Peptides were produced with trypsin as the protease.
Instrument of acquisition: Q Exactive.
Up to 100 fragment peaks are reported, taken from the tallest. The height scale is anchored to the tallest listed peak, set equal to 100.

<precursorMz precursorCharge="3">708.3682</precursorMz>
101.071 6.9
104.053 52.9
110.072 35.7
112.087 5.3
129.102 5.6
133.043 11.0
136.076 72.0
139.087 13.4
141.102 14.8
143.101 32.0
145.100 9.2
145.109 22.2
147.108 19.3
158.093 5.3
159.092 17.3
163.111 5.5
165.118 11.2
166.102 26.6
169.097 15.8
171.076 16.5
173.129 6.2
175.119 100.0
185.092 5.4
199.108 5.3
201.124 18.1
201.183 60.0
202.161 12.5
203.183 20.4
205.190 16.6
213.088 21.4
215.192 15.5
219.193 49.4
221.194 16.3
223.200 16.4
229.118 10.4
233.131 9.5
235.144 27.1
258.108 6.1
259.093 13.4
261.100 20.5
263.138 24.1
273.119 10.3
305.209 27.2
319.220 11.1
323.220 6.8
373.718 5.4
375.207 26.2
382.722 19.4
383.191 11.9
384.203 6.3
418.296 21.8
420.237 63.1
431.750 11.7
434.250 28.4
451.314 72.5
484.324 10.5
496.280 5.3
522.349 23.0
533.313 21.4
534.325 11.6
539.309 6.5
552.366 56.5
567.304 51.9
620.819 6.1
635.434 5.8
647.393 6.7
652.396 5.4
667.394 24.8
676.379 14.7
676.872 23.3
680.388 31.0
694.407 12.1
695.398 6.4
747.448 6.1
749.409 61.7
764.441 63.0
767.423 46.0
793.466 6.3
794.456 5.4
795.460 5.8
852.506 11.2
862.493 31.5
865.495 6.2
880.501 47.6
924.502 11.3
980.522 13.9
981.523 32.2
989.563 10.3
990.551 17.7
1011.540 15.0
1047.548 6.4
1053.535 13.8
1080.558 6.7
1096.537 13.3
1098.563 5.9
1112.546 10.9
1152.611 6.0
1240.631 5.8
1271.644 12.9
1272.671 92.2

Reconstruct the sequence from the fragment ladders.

For the precursor at m/z 708.3682 in charge state 3+, the neutral mass is 2122.083 Da.

Series: y; read from: C-terminus; start: water plus a proton (19.018):
y1 451.314: +432.296 = K(+304.21)
y2 552.366: +101.052 = T
y3 667.394: +115.028 = D
y4 764.441: +97.047 = P
y5 865.495: +101.054 = T
y7 1112.546: +247.051 = possibly C(+57.02) + S
From the last y ion to the intact peptide (MH+): 1010.54 = an unread stretch

Reading the b ions from the N-terminus, with a proton (1.007) as the start:
b1 420.237: +419.230 = D with the terminal +304.21
b2 567.304: +147.067 = F
b3 680.388: +113.084 = L/I
b4 767.423: +87.035 = S
b5 880.501: +113.078 = L/I
b6 1011.540: +131.039 = M
b7 1098.563: +87.023 = S

Given the precursor mass, the b ion at 1098.563 and the y ion at 865.495 break bonds that are 160.04 apart: C(+57.02)

The peptide comes out as [iTRAQ8plex]-DFISLMSC[Carbamidomethyl]TPDTK[iTRAQ8plex], calculated mass 2122.090 Da. The mass differences alone cannot distinguish L from I.

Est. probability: 0.99
Peak identities:
M immonium 104.053
C(cam) immonium 133.043
whole tag 305.209
y4-H2O 2+ 373.718
y4 2+ 382.722
b1 420.237
y1 451.314
a2 539.309
y2 552.366
b2 567.304
a3 652.396
y3 667.394
b3 680.388
b4-H2O 749.409
y4 764.441
b4 767.423
a5 852.506
b5-H2O 862.493
y5 865.495
b5 880.501
b6 1011.540
b7-H2O 1080.558
b7 1098.563
y7 1112.546